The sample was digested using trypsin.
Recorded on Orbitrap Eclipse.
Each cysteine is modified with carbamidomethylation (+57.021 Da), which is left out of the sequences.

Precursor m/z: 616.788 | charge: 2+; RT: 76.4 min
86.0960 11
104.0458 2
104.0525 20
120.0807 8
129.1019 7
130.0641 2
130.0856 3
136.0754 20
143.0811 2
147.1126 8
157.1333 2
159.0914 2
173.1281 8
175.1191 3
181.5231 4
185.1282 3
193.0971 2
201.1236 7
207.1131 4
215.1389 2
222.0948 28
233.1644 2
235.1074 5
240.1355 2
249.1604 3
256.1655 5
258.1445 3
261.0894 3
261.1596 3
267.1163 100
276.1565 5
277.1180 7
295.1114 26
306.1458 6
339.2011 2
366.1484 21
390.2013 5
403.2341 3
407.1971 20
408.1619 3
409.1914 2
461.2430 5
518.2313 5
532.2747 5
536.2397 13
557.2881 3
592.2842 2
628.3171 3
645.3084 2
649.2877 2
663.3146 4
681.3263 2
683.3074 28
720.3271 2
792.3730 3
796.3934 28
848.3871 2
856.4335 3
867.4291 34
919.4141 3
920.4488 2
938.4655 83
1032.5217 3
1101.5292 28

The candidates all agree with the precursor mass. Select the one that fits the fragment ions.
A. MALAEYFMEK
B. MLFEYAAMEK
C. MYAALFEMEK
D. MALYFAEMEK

C, which is MYAALFEMEK. Count of matched b and y ions: 4 for A, 4 for B, 11 for C and 5 for D.

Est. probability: 0.99
Labelled peaks:
m/z 86.10: imm L/I
m/z 104.05: imm M
m/z 120.08: imm F
m/z 129.10: y1-18
m/z 130.09: y1-17
m/z 136.08: imm Y
m/z 143.08: internal-AA
m/z 147.11: y1
m/z 157.13: internal-AL-28
m/z 185.13: internal-AL
m/z 207.11: internal-YA-28
m/z 233.16: internal-LF-28
m/z 235.11: internal-YA
m/z 256.17: internal-AAL
m/z 258.14: y2-18
m/z 261.09: internal-EM
m/z 261.16: internal-LF
m/z 267.12: a2
m/z 276.16: y2
m/z 277.12: internal-FE
m/z 295.11: b2
m/z 306.15: internal-YAA
m/z 366.15: b3
m/z 390.20: internal-LFE
m/z 403.23: internal-AALF
m/z 407.20: y3
m/z 408.16: internal-FEM
m/z 461.24: internal-ALFE
m/z 518.23: y4-18
m/z 536.24: y4
m/z 683.31: y5
m/z 796.39: y6
m/z 867.43: y7
m/z 920.45: y8-18
m/z 938.47: y8
m/z 1101.53: y9